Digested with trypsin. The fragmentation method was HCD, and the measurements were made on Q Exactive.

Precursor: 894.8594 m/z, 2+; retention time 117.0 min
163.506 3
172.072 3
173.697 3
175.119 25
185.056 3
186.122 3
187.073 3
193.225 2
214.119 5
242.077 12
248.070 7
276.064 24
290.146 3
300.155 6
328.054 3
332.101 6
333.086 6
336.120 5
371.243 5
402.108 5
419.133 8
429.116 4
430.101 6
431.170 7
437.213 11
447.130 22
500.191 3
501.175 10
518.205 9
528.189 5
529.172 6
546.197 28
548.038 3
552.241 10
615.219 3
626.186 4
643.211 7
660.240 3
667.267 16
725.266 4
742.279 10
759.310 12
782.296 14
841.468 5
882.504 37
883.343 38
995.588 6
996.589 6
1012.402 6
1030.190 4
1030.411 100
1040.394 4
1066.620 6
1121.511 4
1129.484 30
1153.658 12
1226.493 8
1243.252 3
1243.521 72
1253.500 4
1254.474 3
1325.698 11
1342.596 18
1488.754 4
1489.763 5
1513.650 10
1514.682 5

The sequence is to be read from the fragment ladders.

A neutral mass of 1787.704 Da follows from the precursor at m/z 894.8594 with charge 2+.

y series, C-terminal end first, starting from the mass of water plus a proton (19.018):
y1 175.119: +156.101 = R
y2 290.146: +115.027 = D
y3 437.213: +147.067 = F
y4 552.241: +115.028 = D
y5 667.267: +115.026 = D
y6 782.296: +115.029 = D
y7 883.343: +101.047 = T
y8 1030.411: +147.068 = F
y9 1129.484: +99.073 = V
y10 1243.521: +114.037 = N
y11 1342.596: +99.075 = V
y13 1513.650: +171.054 = possibly G + N (order not shown)
Between the last y ion and the whole peptide (MH+): 275.06 = possibly C(+57.02) + D (order not shown)

We read the b series from the N-terminus, starting from a proton (1.007):
b2 276.064: +275.057 = possibly C(+57.02) + D (order not shown)
b3 333.086: +57.022 = G
b4 447.130: +114.044 = N
b5 546.197: +99.067 = V
b6 660.240: +114.043 = N
b7 759.310: +99.070 = V

Combined: (275.057 Da)GNVNVFTDDDFDR. These steps give only the mass of each gap.

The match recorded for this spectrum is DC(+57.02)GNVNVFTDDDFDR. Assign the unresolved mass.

DC(+57.02) accounts for the 275.057 gap (calc. 275.058).
Total: 1787.706 Da calculated, 1787.704 Da from the precursor.

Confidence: 0.99
Peak annotations:
175.119 → y1
290.146 → y2
437.213 → y3
552.241 → y4
667.267 → y5
782.296 → y6
883.343 → y7
1030.411 → y8
1129.484 → y9
1243.521 → y10
1342.596 → y11
1513.650 → y13
276.064 → b2
333.086 → b3
447.130 → b4
546.197 → b5
660.240 → b6
759.310 → b7
1012.402 → y8-H2O
1226.493 → y10-NH3
429.116 → b4-H2O
430.101 → b4-NH3
528.189 → b5-H2O
529.172 → b5-NH3
643.211 → b6-NH3
742.279 → b7-NH3
248.070 → a2
419.133 → a4
518.205 → a5
172.072 → internal-GN
186.122 → internal-NV-CO
214.119 → internal-NV
332.101 → internal-C(+57.02)GN
431.170 → internal-C(+57.02)GNV